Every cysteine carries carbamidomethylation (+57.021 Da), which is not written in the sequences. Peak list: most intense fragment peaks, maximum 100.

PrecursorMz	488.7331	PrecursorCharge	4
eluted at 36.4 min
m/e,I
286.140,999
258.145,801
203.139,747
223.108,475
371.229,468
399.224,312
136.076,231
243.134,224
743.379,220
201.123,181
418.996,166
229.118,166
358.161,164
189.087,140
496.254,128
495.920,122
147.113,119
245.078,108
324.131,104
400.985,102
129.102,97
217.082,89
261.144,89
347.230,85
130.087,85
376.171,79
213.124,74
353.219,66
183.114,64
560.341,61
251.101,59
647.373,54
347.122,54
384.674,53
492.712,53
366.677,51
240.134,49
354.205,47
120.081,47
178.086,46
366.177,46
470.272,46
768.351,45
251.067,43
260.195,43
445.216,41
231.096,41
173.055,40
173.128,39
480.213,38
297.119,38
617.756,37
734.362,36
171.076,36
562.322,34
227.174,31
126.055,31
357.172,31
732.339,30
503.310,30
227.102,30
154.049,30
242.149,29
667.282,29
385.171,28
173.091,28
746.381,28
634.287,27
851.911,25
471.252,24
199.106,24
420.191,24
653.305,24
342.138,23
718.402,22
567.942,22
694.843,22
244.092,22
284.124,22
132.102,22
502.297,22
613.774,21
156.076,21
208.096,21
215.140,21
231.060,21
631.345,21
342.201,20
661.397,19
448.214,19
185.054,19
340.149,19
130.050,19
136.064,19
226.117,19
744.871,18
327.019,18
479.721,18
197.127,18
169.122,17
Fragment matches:
120.081 → immonium F
129.102 → y1-H2O
130.087 → y1-NH3
136.076 → immonium Y
147.113 → y1
215.140 → y4-NH3²⁺
223.108 → a2
251.101 → b2
260.195 → y2
347.230 → y3
495.920 → y14³⁺
496.254 → y14³⁺ iso1
503.310 → y5
560.341 → y6
567.942 → y16³⁺
617.756 → b10²⁺
647.373 → y7
694.843 → y13²⁺
718.402 → y8
734.362 → y14-H2O²⁺
743.379 → y14²⁺
Best hit: SYSEPFRHDDASGGVSLK 99%
Calculated mass: 1950.9072 Da; Mass error: -2.0 ppm; Share of listed intensity explained: 23%; Bond coverage: 10 of 17; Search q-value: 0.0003; Source protein: DNA, SC003 (AO090003001320, Q2UJ84); Location: 51-68; Protein's organism: Aspergillus oryzae; Measured neutral mass: 1950.903 Da; Order not fixed by the main ion series: S1-Y2, S3-E4, F6-D10, G14-V15

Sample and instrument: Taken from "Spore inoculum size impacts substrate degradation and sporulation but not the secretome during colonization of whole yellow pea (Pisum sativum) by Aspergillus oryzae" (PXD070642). The study's record names Lathyrus oleraceus and Aspergillus oryzae RIB40. Sample conditions: material: aqueous extract of colonized pea; time: 7 days; medium: whole yellow pea (solid-state fermentation). Proteolytic enzyme: trypsin. MS used: Orbitrap Exploris 480.